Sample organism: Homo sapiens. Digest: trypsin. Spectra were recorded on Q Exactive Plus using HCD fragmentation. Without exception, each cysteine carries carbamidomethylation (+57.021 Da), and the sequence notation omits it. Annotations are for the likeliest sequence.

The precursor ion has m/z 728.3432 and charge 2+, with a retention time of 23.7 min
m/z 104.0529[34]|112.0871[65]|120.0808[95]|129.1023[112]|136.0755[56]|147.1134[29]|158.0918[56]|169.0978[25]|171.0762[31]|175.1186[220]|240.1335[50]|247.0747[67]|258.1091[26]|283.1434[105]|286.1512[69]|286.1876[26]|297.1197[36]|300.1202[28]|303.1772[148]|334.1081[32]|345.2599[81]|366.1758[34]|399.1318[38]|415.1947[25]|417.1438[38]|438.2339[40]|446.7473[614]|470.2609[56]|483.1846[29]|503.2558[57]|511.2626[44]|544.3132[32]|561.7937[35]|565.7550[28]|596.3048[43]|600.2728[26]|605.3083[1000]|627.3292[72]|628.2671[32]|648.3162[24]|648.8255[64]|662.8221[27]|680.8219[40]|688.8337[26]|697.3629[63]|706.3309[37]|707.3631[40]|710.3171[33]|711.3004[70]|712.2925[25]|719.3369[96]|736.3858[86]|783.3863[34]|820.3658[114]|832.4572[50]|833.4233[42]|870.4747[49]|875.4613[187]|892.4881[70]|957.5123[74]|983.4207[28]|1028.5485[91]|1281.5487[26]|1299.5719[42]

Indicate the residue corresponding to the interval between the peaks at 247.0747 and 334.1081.
Observed difference: 87.0334. Matching residue: serine (S). Residue mass: 87.0320.

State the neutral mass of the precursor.
That works out to 1454.672 Da: (m/z − 1.00728) × 2.

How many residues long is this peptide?
It contains 12 residues.

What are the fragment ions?
175.1186: y_1; 345.2599: y_2; 892.4881: y_7; 446.7473: y_7++; 561.7937: y_9++; 605.3083: y_10++; 662.8221: y_11++; 247.0747: b_2; 334.1081: b_3; 158.0918: y_1-NH3; 544.3132: y_4-NH3; 875.4613: y_7-NH3; 438.2339: y_7-NH3++; 596.3048: y_10-H2O++; 417.1438: b_4-H2O; 719.3369: p-H2O++; 169.0978: int PA; 104.0529: Imm-M; 112.0871: Imm-R-NH3; 136.0755: Imm-Y

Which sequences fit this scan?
{"MDSTEPAYSEK(me3)R": "probable, 90%"}